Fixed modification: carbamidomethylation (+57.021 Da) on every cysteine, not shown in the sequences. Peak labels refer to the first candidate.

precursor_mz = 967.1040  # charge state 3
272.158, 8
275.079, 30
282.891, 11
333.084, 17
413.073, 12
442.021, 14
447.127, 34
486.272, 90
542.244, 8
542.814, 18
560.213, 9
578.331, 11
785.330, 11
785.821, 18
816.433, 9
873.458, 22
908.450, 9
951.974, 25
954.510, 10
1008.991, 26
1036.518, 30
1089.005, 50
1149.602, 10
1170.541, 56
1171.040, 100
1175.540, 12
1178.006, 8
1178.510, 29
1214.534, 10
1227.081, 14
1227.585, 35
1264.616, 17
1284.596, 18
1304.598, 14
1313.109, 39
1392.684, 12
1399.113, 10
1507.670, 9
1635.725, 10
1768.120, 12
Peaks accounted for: 486.272 y8^2, 542.814 y9^2, 578.331 y10^2, 908.450 y16^2, 951.974 y17^2, 1008.991 y18^2, 1089.005 y19^2, 1170.541 y20^2, 1227.081 y21^2, 1284.596 y22^2, 1313.109 y23^2, 275.079 b2, 447.127 b4, 560.213 b5, 954.510 y8-17, 1304.598 y23-17^2, 333.084 internal-CGD, 1171.040 y20^2 M+1, 1227.585 y21^2 M+1
Likeliest peptide: NCGDIYCNSCSGNELALPSYPRPVR (very likely, 90%)
Mods: only the fixed ones; Theoretical neutral mass: 2898.2847 Da; Mass error: +1.9 ppm; Matched intensity: 68%; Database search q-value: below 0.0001; Taxon: Sparus aurata; Stretches of unproven order: N1-C2, C10-L15, P18-R25

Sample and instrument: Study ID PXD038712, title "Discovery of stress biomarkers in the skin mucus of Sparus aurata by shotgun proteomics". Species of origin: Sparus aurata. Recorded for this sample: material: skin mucus; treatment: repeated net-handling. Protease: trypsin. MS used: Q Exactive.